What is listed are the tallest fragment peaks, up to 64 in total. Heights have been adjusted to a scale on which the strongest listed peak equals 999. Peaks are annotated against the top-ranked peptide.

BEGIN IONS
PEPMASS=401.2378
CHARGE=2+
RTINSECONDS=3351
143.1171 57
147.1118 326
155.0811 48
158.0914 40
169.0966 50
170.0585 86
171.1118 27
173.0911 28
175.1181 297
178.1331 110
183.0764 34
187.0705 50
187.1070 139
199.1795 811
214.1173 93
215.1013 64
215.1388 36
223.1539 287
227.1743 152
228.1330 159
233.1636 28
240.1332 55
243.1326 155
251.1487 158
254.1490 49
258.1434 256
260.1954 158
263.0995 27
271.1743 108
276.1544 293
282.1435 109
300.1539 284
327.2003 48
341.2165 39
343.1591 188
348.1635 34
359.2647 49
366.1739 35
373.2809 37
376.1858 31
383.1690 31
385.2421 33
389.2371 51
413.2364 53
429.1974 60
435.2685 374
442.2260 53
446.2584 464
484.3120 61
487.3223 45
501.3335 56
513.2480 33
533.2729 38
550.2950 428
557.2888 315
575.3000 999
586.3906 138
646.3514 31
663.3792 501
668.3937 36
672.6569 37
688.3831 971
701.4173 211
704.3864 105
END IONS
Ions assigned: 143.12: internal-GL-CO | 147.11: y1 | 171.11: internal-GL | 187.07: internal-EG | 199.18: a2 | 215.14: internal-LE-CO | 227.17: b2 | 243.13: internal-LE | 258.14: y2-H2O | 276.15: y2 | 282.14: internal-LEG-H2O | 300.15: internal-LEG | 385.24: a4 | 389.24: y3 | 413.24: b4 | 429.20: internal-EGLE | 446.26: y4 | 557.29: y5-H2O | 575.30: y5 | 688.38: y6
Best hit: ILEGLEK
ID confidence: 98%
Chemical formula: C36H64N8O12
Bond coverage: 6 of 6
Measured neutral mass: 800.461 Da

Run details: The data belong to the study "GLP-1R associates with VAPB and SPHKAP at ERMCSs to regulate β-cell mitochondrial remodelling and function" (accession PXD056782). The origin of the sample is Rattus norvegicus. Protease: trypsin. The instrument in this experiment was Q Exactive; ions were fragmented by HCD.